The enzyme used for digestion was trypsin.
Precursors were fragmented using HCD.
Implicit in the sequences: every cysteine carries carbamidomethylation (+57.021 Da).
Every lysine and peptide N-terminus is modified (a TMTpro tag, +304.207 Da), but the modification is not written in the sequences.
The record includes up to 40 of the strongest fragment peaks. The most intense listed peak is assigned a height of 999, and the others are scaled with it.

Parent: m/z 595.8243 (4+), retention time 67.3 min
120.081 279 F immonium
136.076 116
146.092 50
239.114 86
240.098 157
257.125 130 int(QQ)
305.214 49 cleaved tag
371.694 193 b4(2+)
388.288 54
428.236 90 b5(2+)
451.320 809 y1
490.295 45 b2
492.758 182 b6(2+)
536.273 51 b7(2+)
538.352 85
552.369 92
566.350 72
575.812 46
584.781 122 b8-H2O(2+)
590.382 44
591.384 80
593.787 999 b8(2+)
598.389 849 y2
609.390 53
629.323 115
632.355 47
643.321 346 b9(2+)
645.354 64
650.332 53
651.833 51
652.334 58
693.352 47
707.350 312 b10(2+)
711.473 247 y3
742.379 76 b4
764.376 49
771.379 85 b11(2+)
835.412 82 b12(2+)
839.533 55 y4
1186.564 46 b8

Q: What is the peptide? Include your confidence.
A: GQHDLESDVQQQLFK [confident]

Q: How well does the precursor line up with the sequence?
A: Taking 595.8243 as the calculated m/z, the error equals +0.1 ppm.

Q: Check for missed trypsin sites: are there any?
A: None were missed.

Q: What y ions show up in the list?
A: y1, y2, y3 and y4.

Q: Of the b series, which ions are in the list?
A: b2, b4, b5, b6, b7, b8, b9, b10, b11 and b12.